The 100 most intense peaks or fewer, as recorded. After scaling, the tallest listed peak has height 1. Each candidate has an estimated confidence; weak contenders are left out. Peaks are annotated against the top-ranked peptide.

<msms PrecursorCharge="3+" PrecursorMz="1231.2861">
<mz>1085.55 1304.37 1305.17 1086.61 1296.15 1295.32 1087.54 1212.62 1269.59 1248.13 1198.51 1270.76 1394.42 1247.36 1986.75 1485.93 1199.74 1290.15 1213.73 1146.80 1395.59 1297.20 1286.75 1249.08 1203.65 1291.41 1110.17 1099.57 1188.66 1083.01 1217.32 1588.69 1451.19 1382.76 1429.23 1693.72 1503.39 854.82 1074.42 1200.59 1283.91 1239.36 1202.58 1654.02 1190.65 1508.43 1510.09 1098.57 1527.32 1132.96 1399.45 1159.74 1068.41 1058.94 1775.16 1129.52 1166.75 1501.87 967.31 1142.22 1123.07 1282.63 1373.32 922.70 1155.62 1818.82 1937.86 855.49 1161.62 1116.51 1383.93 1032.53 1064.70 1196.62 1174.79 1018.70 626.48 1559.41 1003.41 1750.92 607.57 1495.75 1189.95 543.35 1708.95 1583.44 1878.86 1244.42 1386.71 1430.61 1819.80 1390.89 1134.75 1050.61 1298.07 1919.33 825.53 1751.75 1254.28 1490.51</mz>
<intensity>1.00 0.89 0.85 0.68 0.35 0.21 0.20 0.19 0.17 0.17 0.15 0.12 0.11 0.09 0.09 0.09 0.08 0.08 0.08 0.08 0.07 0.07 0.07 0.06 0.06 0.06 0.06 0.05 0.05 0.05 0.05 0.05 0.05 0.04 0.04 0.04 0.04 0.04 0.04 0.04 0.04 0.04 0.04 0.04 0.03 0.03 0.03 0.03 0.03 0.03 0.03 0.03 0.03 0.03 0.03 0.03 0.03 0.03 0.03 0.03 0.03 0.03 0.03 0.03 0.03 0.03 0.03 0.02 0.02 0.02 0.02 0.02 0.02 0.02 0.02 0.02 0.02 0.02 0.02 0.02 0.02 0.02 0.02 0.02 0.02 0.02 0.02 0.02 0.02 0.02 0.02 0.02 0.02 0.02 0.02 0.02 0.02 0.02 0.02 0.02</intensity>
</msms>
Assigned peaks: 1085.55 y9, 1086.61 y9 iso1, 1198.51 y10, 1247.36 b22²⁺, 1269.59 y11, 1270.76 y11 iso1, 1295.32 b23-H2O²⁺, 1304.37 b23²⁺, 1382.76 y12, 1383.93 y12 iso1, 1490.51 b13-H2O, 1495.75 y13, 1508.43 b13, 1588.69 b28²⁺
Match: NVFDTC(+57.02)VDFGDTHLESFPDLLALPPVIYQLQK 99%
Modified residues: carbamidomethylation on C6 | Chemical formula: C170H255N39O51S | Explained intensity: 42% | Bonds covered: 7 of 31 | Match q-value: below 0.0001 | Protein match: Mitochondria-eating protein C-terminal domain-containing protein (CGI_10002332, K1PU25) | Organism: Magallana gigas | Measured neutral mass: 3690.836 Da | Order not fixed by the main ion series: N1-H13, L14-D19, P24-Y28, Q29-K32

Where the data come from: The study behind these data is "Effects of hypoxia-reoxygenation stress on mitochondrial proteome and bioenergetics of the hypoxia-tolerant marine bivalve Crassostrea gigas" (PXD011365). Organism of origin: Magallana gigas. The sample: material: gill mitochondria; extract: phosphoprotein-enriched mitochondrial proteins. Digestion of the proteins employed trypsin. The fragment scans are low resolution (about ±0.5 m/z).